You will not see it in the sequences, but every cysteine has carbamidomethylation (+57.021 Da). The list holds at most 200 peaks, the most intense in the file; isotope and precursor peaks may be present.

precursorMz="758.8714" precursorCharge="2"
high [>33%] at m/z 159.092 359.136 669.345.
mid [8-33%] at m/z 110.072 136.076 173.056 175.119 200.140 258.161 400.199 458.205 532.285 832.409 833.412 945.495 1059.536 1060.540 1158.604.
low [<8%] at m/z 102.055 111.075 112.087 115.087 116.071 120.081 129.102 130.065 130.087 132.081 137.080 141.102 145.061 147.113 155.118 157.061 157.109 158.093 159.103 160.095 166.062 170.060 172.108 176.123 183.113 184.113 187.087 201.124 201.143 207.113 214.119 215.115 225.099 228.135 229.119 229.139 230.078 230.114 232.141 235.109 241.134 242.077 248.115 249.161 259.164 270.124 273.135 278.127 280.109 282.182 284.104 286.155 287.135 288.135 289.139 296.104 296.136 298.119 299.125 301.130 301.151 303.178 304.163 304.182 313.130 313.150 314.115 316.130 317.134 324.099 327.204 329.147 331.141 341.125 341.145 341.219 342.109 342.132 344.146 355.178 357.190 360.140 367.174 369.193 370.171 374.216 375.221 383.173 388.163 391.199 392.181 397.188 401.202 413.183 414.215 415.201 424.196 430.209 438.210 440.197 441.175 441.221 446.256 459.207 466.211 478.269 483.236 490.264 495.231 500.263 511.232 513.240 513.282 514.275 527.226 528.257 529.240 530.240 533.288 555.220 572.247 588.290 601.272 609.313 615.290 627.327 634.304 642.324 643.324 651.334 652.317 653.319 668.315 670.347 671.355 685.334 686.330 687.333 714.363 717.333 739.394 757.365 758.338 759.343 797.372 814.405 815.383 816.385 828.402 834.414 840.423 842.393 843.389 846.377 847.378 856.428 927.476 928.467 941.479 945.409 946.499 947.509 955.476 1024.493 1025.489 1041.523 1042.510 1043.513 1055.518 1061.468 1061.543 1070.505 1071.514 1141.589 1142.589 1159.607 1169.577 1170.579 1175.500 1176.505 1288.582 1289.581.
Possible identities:
- [+43.0058]-EWVNLYHSAAAGR	99%
Modified residues: carbamylation on the N-terminus
Chemical formula: C67H97N21O20
Error: +4.2 ppm
Backbone bonds with an ion: 11 of 12
Organism: Homo sapiens
Precursor neutral mass: 1515.728 Da
Fragment ions:
175.119	y1
232.141	y2
303.178	y3
374.216	y4
532.285	y6
669.345	y7
832.409	y8
945.495	y9
1059.536	y10
1158.604	y11
173.056	b1
359.136	b2
458.205	b3
572.247	b4
685.334	b5
157.109	y1-H2O
158.093	y1-NH3
215.115	y2-NH3
286.155	y3-NH3
357.190	y4-NH3
514.275	y6-H2O
651.334	y7-H2O
652.317	y7-NH3
814.405	y8-H2O
815.383	y8-NH3
927.476	y9-H2O
928.467	y9-NH3
1041.523	y10-H2O
1042.510	y10-NH3
341.125	b2-H2O
440.197	b3-H2O
555.220	b4-NH3
634.304	b11-H2O++
145.061	a1
331.141	a2
430.209	a3
200.140	internal NL-CO
214.119	internal VN
225.099	internal HS
228.135	internal NL
230.114	internal SAA
273.135	internal YH-CO
278.127	internal HSA-H2O
296.136	internal HSA
301.130	internal YH
301.151	internal SAAA
327.204	internal VNL
367.174	internal HSAA
388.163	internal YHS
391.199	internal NLY
400.199	internal WVN
414.215	internal LYH
490.264	internal VNLY
513.282	internal WVNL
528.257	internal NLYH
102.055	immonium E
110.072	immonium H
112.087	immonium R-NH3
136.076	immonium Y
159.092	immonium W
111.075	immonium H isotope
137.080	immonium Y isotope
160.095	immonium W isotope
176.123	y1 isotope
201.143	internal NL-CO isotope
229.139	internal NL isotope
304.182	y3 isotope
360.140	b2 isotope
375.221	y4 isotope
401.202	internal WVN isotope
459.207	b3 isotope
533.288	y6 isotope
653.319	y7-NH3 isotope
670.347	y7 isotope
671.355	y7 2nd isotope
816.385	y8-NH3 isotope
833.412	y8 isotope
834.414	y8 2nd isotope
946.499	y9 isotope
947.509	y9 2nd isotope
1043.513	y10-NH3 isotope
1060.540	y10 isotope
1061.543	y10 2nd isotope
1159.607	y11 isotope

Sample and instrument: The biological source of the sample is Homo sapiens. Experimental condition: clinical group: histologically normal; time: adult; material: monocytes; extract: basic reversed-phase peptide fractionation; method: basic reversed-phase fractionation, LTQ Orbitrap Velos; fraction: 23. Digestion protease: trypsin. Fragmentation = HCD.